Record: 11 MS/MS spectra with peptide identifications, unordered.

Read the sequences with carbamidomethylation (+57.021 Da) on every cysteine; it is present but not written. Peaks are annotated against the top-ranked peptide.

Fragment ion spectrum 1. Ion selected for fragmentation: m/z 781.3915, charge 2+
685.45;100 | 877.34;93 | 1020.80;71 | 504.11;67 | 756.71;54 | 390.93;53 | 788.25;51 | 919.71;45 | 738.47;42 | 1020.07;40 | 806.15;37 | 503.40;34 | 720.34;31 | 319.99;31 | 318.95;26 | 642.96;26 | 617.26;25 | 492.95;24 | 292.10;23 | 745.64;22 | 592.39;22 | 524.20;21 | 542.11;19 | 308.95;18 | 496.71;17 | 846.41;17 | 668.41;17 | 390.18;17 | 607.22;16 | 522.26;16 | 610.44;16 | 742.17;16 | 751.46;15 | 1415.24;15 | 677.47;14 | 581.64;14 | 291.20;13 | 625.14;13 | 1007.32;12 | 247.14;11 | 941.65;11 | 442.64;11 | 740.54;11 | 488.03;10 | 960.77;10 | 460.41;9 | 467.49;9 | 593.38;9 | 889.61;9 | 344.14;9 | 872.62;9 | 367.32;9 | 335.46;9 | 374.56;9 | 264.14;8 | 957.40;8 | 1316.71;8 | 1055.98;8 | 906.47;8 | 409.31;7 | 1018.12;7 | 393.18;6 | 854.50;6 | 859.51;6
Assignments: 460.41 y4 or y8^2+, 524.20 b5-H2O, 542.11 b5, 625.14 b6-H2O or y11^2+, 668.41 y6-NH3, 685.45 y6, 756.71 y7, 788.25 b7-H2O, 806.15 b7, 859.51 b8-H2O, 877.34 b8, 919.71 y8, 957.40 b9-NH3, 1020.80 y9, 1316.71 b12
Top candidate: [-17.0265]-QSDEVTYAPQTIVK
Certainty: 99%
Lower-ranked matches: n/a
Bond coverage: 5 of 13

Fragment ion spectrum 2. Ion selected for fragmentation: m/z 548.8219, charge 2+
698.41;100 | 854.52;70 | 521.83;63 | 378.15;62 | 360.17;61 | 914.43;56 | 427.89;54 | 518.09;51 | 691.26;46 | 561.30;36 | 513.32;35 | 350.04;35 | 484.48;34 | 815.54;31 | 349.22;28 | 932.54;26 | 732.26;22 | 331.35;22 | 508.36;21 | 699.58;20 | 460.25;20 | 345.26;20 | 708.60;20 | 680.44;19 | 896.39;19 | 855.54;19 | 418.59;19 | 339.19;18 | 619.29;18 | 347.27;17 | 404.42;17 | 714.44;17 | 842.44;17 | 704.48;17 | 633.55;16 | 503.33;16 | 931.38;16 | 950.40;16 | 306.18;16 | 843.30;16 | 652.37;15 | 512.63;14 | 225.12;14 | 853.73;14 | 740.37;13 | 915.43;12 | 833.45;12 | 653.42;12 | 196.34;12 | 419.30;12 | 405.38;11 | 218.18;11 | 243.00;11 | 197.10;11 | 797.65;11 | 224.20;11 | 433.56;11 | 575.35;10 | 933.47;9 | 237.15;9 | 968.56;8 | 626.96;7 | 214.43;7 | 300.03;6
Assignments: 225.12 b2-H2O, 243.00 b2, 300.03 b3, 347.27 y3, 350.04 y6^2+, 427.89 y8^2+, 460.25 y4, 484.48 y9^2+, 561.30 y5, 619.29 b6-H2O, 698.41 y6, 699.58 y6 isotope, 797.65 y7, 833.45 b8-H2O, 854.52 y8, 855.54 y8 isotope, 932.54 b9-H2O, 933.47 b9-H2O isotope, 950.40 b9
Top candidate: ELGVHTITVK
Certainty: 99%
Lower-ranked matches: n/a
Bond coverage: 8 of 9

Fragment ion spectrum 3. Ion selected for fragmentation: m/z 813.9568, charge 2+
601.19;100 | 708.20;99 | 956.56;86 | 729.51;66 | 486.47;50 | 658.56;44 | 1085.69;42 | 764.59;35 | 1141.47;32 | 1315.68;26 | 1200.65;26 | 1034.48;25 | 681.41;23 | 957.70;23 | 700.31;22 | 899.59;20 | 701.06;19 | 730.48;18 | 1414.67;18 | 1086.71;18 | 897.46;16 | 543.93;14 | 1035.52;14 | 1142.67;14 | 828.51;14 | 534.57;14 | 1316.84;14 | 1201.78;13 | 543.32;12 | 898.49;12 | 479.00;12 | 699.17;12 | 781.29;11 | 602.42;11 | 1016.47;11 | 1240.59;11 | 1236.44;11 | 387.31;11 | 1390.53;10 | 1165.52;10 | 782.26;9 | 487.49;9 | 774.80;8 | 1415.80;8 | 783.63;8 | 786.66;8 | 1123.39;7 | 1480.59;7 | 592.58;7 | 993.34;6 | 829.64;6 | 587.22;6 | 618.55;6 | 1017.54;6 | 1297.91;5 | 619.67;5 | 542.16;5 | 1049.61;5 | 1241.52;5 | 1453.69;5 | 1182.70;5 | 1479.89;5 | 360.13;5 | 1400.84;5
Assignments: 387.31 y3, 479.00 y9^2+, 486.47 y4, 487.49 y4 isotope, 542.16 b5, 543.32 y10^2+, 601.19 y5 or y11^2+, 658.56 y12^2+, 700.31 a7, 708.20 y13^2+, 729.51 y6, 730.48 y6 isotope, 764.59 y14^2+, 781.29 b8-H2O, 828.51 y7, 829.64 y7 isotope, 899.59 y8, 956.56 y9, 957.70 y9 isotope, 1085.69 y10, 1086.71 y10 isotope, 1123.39 b11-H2O, 1141.47 b11, 1142.67 b11 isotope, 1182.70 y11-H2O, 1200.65 y11, 1201.78 y11 isotope, 1240.59 b12, 1241.52 b12 isotope, 1315.68 y12, 1316.84 y12 isotope, 1414.67 y13, 1415.80 y13 isotope
Top candidate: VLVDDEGAVKDVVIR
Certainty: 99%
Lower-ranked matches: n/a
Bond coverage: 11 of 14

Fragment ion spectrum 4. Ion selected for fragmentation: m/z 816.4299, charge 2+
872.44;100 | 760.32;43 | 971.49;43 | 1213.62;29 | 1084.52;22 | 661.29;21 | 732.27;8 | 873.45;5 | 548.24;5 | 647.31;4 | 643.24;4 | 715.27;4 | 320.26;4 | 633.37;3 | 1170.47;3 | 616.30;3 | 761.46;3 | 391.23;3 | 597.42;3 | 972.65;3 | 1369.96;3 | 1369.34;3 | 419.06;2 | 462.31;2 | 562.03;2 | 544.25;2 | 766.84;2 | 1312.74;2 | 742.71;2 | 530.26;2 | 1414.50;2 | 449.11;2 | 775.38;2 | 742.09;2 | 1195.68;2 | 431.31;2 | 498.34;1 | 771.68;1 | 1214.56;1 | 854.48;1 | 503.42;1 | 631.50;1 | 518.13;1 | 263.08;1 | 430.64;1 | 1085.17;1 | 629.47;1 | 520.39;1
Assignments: 320.26 b3, 391.23 a4, 419.06 b4, 462.31 y4, 530.26 b5-H2O, 548.24 b5, 633.37 a6, 643.24 b6-H2O, 661.29 b6, 760.32 b7, 761.46 b7 isotope, 766.84 y14^2+, 872.44 y8, 873.45 y8 isotope, 971.49 y9, 972.65 y9 isotope, 1084.52 y10, 1170.47 b11, 1213.62 y11, 1214.56 y11 isotope, 1312.74 y12
Top candidate: VYGVEIVPEAIEDAK
Certainty: 99%
Lower-ranked matches: n/a
Bond coverage: 7 of 14

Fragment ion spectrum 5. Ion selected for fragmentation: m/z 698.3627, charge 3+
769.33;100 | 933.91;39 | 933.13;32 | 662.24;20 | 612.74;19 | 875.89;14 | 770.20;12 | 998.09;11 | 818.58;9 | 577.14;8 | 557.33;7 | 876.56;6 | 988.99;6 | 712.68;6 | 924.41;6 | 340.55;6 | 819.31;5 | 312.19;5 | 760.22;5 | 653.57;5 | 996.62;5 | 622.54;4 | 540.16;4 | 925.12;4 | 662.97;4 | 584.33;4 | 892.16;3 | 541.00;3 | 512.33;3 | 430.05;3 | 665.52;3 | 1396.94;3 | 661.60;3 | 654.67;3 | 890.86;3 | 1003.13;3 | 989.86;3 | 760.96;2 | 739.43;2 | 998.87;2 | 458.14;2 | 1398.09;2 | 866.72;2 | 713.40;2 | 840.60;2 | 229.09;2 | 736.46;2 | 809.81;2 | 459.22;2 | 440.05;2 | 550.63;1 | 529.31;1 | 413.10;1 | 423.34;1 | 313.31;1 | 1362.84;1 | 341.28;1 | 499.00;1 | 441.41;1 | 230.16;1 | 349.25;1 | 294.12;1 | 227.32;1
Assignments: 312.19 y2, 458.14 b4, 557.33 b5, 577.14 y9^2+, 612.74 y10^2+, 622.54 y16^3+, 662.24 y11^2+, 665.52 y17^3+, 712.68 y12^2+, 769.33 y13^2+, 866.72 y15-H2O^2+, 875.89 y15^2+, 933.13 y16^2+, 996.62 y8, 1396.94 b13, 1398.09 b13 isotope
Top candidate: VEDNVLTVARPSDQKEHR
Certainty: 99%
Lower-ranked matches: n/a
Bond coverage: 12 of 17

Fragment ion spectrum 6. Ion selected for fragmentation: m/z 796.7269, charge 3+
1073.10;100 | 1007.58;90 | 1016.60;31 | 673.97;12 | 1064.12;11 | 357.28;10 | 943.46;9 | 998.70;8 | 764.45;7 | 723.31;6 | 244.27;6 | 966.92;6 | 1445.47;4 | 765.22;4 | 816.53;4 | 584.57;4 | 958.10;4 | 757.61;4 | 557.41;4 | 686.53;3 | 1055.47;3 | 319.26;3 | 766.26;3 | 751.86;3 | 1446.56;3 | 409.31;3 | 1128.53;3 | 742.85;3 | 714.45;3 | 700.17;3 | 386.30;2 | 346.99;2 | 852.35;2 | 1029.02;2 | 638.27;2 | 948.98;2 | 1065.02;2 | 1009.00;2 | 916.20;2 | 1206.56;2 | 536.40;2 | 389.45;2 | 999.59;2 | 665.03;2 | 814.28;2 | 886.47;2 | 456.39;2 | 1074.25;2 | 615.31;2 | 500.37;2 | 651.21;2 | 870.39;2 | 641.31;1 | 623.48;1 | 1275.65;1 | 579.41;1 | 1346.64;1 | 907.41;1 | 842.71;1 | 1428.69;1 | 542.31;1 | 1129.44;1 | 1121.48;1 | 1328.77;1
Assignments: 244.27 y2, 357.28 y3, 638.27 b12^2+, 673.97 b13^2+, 686.53 y6, 714.45 b14-H2O^2+, 723.31 b14^2+, 742.85 b15-H2O^2+, 751.86 b15^2+, 757.61 y7, 816.53 b16^2+, 943.46 y9, 958.10 b19-H2O^2+, 966.92 b19^2+, 1007.58 b20-H2O^2+, 1016.60 b20^2+, 1064.12 b21-H2O^2+, 1073.10 b21^2+, 1128.53 b11, 1129.44 b11 isotope, 1346.64 b13
Top candidate: NAELNGNTNAEFAVGEAETVIPK
Certainty: 90%
Lower-ranked matches: n/a
Bond coverage: 10 of 22

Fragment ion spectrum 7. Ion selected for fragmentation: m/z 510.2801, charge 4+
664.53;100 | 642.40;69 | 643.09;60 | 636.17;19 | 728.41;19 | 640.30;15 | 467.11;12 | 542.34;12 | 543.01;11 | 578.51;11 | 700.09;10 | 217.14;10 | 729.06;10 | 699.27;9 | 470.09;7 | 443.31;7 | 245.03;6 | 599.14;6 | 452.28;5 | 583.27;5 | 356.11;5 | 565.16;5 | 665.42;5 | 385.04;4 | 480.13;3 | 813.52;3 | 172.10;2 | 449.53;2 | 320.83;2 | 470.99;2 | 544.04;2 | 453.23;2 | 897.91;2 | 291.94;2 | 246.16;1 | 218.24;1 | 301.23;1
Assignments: 443.31 y12^3+, 452.28 b5-H2O, 453.23 b5-H2O isotope, 467.11 y13^3+, 470.09 b5, 470.99 b5 isotope, 543.01 y16^3+, 578.51 y10^2+, 583.27 b6, 636.17 y11^2+, 640.30 b7, 642.40 y19^3+, 664.53 y12^2+, 700.09 y13^2+, 728.41 y14^2+, 813.52 y16^2+
Top candidate: ITVVGLGAGDMDQLTIGIHK
Certainty: 90%
Lower-ranked matches: n/a
Bond coverage: 8 of 19

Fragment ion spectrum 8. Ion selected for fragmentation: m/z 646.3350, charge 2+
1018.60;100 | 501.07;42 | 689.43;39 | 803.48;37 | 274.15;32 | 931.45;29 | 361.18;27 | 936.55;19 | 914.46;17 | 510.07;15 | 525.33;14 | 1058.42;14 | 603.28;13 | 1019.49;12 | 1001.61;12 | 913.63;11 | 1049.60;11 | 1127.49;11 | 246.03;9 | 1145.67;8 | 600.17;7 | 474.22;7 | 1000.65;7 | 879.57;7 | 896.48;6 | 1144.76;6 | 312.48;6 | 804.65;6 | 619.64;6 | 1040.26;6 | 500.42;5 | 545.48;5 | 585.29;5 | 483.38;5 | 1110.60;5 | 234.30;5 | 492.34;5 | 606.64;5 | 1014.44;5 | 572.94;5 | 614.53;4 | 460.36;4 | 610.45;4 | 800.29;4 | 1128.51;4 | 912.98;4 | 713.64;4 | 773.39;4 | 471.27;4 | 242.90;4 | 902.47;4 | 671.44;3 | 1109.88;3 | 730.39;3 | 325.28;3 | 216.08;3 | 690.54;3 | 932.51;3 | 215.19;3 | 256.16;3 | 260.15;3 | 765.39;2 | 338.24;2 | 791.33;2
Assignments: 246.03 a2, 256.16 b2-H2O, 260.15 y2, 274.15 b2, 361.18 b3 or y3, 471.27 b4-H2O, 474.22 y4, 501.07 y10-H2O^2+, 510.07 y10^2+, 545.48 y5, 585.29 b5-H2O, 603.28 b5, 671.44 y7-H2O, 689.43 y7, 690.54 y7 isotope, 730.39 b7-NH3, 800.29 b8-H2O, 803.48 y8, 804.65 y8 isotope, 914.46 b9-NH3, 931.45 b9 or y9, 1000.65 y10-H2O, 1001.61 y10-NH3, 1014.44 b10-H2O, 1018.60 y10, 1019.49 y10 isotope, 1127.49 b11-H2O, 1145.67 b11
Top candidate: SWSQNGSAITIK
Certainty: 99%
Lower-ranked matches: n/a
Bond coverage: 7 of 11

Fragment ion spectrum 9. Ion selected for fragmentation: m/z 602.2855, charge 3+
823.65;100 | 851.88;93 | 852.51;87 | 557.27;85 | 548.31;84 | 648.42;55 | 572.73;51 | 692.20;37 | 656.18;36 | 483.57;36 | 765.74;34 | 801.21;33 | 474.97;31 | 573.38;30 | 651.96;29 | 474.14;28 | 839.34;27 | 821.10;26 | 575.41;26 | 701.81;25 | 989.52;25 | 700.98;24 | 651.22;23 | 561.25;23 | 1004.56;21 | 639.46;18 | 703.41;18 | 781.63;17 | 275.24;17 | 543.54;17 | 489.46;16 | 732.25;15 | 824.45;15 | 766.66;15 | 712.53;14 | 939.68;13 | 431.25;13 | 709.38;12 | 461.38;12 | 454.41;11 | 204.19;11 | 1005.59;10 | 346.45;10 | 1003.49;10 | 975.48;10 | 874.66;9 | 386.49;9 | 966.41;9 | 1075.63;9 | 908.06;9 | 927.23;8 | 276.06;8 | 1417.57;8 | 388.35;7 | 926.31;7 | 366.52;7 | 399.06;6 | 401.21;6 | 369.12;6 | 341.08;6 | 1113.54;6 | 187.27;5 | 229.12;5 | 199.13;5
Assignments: 187.27 y2-NH3, 199.13 b2-H2O, 204.19 y2, 275.24 y3, 388.35 y4, 431.25 y8-H2O^2+, 474.14 b4-H2O, 483.57 y9^2+, 548.31 y10-H2O^2+, 557.27 y10^2+, 561.25 b5-H2O, 648.42 y12-H2O^2+, 692.20 b6, 709.38 b12^2+, 712.53 y13-H2O^2+, 732.25 y7, 765.74 b13^2+, 801.21 b14^2+, 821.10 b15-H2O^2+, 839.34 b7, 926.31 b8, 966.41 y9, 1113.54 y10, 1417.57 b12
Top candidate: ESFQSIFSM[+15.9949]TNEIAGK
Certainty: 90%
Lower-ranked matches: n/a
Bond coverage: 7 of 15

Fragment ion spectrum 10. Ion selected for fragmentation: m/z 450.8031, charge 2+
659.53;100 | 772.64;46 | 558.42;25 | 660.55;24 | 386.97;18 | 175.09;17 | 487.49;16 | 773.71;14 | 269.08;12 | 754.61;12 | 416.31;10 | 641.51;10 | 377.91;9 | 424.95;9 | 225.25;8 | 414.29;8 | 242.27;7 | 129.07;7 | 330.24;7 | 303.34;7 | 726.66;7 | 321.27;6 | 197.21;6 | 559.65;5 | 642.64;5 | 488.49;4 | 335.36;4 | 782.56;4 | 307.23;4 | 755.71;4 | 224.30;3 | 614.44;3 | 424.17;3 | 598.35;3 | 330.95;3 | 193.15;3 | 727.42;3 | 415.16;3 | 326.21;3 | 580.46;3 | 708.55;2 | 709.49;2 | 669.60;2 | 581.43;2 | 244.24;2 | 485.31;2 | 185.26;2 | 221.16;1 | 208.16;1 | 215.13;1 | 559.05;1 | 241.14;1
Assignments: 175.09 y1, 224.30 b2-H2O, 225.25 b2-NH3, 242.27 b2, 303.34 y2, 326.21 b3-NH3, 377.91 y7-H2O^2+, 386.97 y7^2+, 414.29 b4, 415.16 b4 isotope, 416.31 y3, 485.31 b5, 487.49 y4, 488.49 y4 isotope, 558.42 y5, 580.46 b6-H2O, 598.35 b6, 641.51 y6-H2O, 642.64 y6-H2O isotope, 659.53 y6, 660.55 y6 isotope, 708.55 b7-H2O, 726.66 b7, 754.61 y7-H2O, 772.64 y7, 773.71 y7 isotope
Top candidate: KLTAAIKR
Certainty: 99%
Lower-ranked matches: n/a
Bond coverage: 7 of 7

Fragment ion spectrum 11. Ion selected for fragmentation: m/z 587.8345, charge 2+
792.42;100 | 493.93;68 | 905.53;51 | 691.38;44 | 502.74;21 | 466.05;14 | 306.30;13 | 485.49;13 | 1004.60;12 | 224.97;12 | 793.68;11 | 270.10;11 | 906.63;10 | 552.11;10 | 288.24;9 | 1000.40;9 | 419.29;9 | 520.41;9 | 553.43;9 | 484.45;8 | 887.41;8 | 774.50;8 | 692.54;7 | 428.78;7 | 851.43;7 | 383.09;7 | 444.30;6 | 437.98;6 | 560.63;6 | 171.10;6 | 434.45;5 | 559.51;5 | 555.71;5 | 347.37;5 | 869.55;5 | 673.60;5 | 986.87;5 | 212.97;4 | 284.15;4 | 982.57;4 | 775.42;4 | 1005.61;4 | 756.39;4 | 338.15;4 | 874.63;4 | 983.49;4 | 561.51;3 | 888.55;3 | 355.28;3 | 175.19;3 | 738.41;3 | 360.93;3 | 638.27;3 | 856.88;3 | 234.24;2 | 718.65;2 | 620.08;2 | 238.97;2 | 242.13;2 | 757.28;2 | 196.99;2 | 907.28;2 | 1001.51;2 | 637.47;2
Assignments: 171.10 b2, 175.19 y1, 270.10 b3, 288.24 y2-H2O, 306.30 y2, 355.28 a4, 419.29 y3, 484.45 b5, 493.93 y9-H2O^2+, 502.74 y9^2+, 520.41 y4, 637.47 b7-H2O, 691.38 y6, 692.54 y6 isotope, 738.41 b8-H2O, 756.39 b8, 757.28 b8 isotope, 774.50 y7-H2O, 792.42 y7, 869.55 b9, 905.53 y8, 906.63 y8 isotope, 982.57 b10-H2O, 1004.60 y9, 1005.61 y9 isotope
Top candidate: VAVLTNGTLMR
Certainty: 99%
Lower-ranked matches: n/a
Bond coverage: 8 of 10

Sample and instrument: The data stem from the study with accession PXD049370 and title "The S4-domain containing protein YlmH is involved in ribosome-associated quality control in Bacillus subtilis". Taxon: Bacillus subtilis subsp. subtilis str. 168. Proteolysis was carried out with trypsin. Data acquired on Q Exactive Plus. Expect fragment mass errors of up to 0.5 m/z.